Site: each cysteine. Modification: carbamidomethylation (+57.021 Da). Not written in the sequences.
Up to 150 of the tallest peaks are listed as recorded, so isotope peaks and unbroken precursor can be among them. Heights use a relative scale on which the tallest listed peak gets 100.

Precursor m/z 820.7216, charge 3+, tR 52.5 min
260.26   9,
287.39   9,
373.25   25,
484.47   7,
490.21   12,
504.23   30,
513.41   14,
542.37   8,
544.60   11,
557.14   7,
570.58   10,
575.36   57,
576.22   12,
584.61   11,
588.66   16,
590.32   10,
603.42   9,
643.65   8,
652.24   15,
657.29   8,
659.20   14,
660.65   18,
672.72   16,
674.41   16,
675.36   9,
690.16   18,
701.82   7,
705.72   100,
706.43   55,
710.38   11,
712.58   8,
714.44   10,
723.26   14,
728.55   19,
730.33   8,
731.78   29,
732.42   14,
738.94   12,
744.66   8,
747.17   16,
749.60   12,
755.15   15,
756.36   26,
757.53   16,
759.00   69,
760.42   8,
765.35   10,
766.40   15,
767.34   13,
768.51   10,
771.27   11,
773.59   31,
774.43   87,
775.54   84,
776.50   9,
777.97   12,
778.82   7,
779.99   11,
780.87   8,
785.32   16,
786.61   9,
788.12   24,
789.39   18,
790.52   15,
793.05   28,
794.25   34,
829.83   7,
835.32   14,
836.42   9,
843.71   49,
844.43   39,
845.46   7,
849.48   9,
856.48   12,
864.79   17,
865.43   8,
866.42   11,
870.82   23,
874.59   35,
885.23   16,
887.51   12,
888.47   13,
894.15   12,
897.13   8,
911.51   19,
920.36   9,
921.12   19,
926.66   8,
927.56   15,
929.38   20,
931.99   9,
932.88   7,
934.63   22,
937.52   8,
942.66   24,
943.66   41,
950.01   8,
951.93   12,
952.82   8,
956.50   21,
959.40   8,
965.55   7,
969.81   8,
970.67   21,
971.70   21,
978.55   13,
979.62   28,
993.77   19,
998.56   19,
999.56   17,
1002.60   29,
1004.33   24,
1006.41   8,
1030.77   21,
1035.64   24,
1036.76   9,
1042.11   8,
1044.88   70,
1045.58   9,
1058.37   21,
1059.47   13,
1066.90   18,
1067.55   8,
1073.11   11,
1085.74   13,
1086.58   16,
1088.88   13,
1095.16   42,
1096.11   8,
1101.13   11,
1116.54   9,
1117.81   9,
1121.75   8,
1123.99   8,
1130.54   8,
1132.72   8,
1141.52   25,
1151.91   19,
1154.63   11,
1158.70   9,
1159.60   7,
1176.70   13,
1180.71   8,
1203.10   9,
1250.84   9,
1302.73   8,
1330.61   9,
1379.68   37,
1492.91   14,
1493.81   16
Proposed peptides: {"[Formyl]-RQECSIPVCGQDQVTVAMTPR": 0.85}
Modifications: formylation on the N-terminus; Mass error: +3.0 ppm; Intensity explained: 24%; Bond coverage: 11 of 20; Protein match: Prothrombin (F2, P00734); Residues: 178-198; Species: Homo sapiens; Stretches of unproven order: R1-I6, P7-V8, G10-D12, P20-R21
What each peak is:
ion	m/z
y3	373.25
y4	504.23
y5	575.36
y6	674.41
y8	874.59
y9	1002.60
y12	1302.73
y15(2+)	829.83
b8	998.56
b13(2+)	794.25
b14(2+)	843.71
b15(2+)	894.15
b16(2+)	943.66
b18(2+)	1044.88
b19(2+)	1095.16
y8-H2O	856.48
b9-NH3	1141.52
a6	774.43
y5 M+1	576.22
y6 M+1	675.36

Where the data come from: Sampled organism(s): Homo sapiens. Conditions of this sample: material: blood plasma, immunodepleted of 14 abundant proteins. Proteins were digested with trypsin. Acquired on LTQ Orbitrap Elite with CID. MS2 resolution: low (0.5 m/z tolerance).